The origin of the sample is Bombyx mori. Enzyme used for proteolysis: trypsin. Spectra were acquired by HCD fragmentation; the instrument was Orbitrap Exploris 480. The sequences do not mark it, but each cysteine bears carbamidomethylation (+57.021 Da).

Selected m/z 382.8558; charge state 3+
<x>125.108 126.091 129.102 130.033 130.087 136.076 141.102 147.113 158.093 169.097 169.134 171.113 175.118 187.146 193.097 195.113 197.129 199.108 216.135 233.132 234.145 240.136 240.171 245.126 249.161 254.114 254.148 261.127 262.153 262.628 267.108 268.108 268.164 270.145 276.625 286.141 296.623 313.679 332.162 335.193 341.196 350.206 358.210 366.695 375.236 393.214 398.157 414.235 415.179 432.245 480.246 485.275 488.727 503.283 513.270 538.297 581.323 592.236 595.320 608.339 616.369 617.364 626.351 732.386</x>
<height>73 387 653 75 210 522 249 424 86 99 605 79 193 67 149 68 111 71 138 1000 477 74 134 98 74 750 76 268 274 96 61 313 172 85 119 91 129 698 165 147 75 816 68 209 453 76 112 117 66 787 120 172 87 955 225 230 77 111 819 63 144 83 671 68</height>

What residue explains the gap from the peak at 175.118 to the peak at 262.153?
They sit 87.035 apart, and that matches serine (S) (residue mass 87.032).

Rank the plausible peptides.
- GLEHDGYLSR [95%]

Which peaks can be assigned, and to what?
m/z 136.08: imm. Y
m/z 158.09: y1-NH3
m/z 171.11: b2
m/z 175.12: y1
m/z 245.13: y2-NH3
m/z 262.15: y2
m/z 276.63: b5^2
m/z 358.21: y3-NH3
m/z 375.24: y3
m/z 488.73: y8^2
m/z 538.30: y4
m/z 595.32: y5
Probable second peptide in the scan: M[Oxidation]IAPTSK, 2+, precursor 382.20. Ions: y1 147.11, y2 234.15, b2 261.13, b3 332.16, y3 335.19, y4 432.25, y5 503.28, y6 616.37